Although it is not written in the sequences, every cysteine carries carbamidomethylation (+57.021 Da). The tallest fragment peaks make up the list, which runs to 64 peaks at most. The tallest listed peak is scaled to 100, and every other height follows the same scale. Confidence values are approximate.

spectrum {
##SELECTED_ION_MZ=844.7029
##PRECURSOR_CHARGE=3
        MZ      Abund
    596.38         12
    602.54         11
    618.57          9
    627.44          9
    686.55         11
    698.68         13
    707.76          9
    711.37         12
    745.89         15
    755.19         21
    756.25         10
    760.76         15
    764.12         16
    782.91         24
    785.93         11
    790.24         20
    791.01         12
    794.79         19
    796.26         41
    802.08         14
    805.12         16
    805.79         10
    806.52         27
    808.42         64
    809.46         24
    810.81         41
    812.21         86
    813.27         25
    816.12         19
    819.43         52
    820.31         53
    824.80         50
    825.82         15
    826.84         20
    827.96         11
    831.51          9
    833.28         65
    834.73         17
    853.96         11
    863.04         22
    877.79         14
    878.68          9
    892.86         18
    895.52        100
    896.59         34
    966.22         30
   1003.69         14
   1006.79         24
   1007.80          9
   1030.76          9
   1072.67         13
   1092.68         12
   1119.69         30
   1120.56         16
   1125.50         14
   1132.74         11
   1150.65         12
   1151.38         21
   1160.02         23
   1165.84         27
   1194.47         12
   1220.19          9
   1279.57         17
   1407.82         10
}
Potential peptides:
1) LTEEEFEKLCQTESPDS(ph)PQGK (prob. 99%)
Modifications: phosphorylation on S17 | Formula: C103H163N26O44PS | Calculated mass: 2531.0775 Da | Precursor mass error: +3.7 ppm | Explained intensity: 44% | From protein: Chromatin structure-remodeling complex protein SYD (SYD, F4IHS2) | Species: Arabidopsis thaliana | Precursor neutral mass: 2531.087 Da | Stretches of unproven order: L1-E4, E7-K8, T12-E13, S17-K21
Annotation:
y5	596.38
y6	711.37
y7	808.42
y8	895.52
y10	1125.50
y11²⁺	627.44
y12²⁺	707.76
y13²⁺	764.12
y15²⁺	892.86
y16²⁺	966.22
y17²⁺	1030.76
b5	602.54
b9	1119.69
b10	1279.57
b11	1407.82
b13²⁺	819.43
b14²⁺	863.04
b17-H3PO4²⁺	1003.69
b12²⁺ or y13-H2O²⁺	755.19
precursor-H3PO4³⁺	812.21
y7 13C	809.46
y8 13C	896.59
b9 13C	1120.56

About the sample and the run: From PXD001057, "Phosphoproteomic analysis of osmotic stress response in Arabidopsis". Source organism: Arabidopsis thaliana. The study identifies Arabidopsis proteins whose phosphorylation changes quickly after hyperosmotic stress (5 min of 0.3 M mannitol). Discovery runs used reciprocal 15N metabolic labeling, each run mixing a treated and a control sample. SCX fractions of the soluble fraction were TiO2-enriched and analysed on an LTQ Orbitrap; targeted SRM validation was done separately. Which instrument? LTQ Orbitrap. Fragment masses are of low resolution, good to about 0.5 m/z.